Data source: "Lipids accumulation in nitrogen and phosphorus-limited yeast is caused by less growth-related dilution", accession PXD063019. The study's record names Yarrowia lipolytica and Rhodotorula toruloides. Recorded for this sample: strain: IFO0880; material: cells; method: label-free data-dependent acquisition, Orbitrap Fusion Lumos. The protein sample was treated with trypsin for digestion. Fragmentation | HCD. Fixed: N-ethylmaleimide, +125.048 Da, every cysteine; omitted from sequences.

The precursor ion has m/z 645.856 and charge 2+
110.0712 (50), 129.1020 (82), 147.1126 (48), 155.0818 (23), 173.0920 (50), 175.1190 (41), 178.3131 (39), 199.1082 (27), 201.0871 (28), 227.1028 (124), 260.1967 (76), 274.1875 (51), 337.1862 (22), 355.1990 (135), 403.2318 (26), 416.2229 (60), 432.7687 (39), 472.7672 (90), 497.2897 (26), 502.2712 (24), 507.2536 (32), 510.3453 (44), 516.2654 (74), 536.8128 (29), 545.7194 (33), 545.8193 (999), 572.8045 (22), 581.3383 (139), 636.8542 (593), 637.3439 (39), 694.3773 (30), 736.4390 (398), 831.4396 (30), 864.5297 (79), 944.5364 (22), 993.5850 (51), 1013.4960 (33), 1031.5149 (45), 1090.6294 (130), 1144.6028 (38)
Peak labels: [(110.0712, "H immonium"), (129.1020, "y1-H2O"), (147.1126, "y1"), (173.0920, "a2"), (199.1082, "internal PE-CO"), (201.0871, "b2"), (227.1028, "internal PE"), (260.1967, "y2"), (337.1862, "internal PEK-H2O"), (355.1990, "internal PEK"), (432.7687, "y7++"), (497.2897, "y8++"), (507.2536, "b9-H2O++"), (510.3453, "y4"), (516.2654, "b9++"), (536.8128, "y9-H2O++"), (545.8193, "y9++"), (572.8045, "b10++"), (581.3383, "y10++"), (636.8542, "precursor-H2O++"), (637.3439, "precursor-NH3++"), (694.3773, "internal PEKPEL"), (736.4390, "y6"), (864.5297, "y7"), (993.5850, "y8"), (1013.4960, "b9-H2O"), (1031.5149, "b9"), (1090.6294, "y9"), (1144.6028, "b10")]
Assignment: EAPEKPELHIK - 80%; alternatively EAPEKPEIHIK - 20%
The sequence fits with Ile and with Leu.
Precursor neutral mass: 1289.697 Da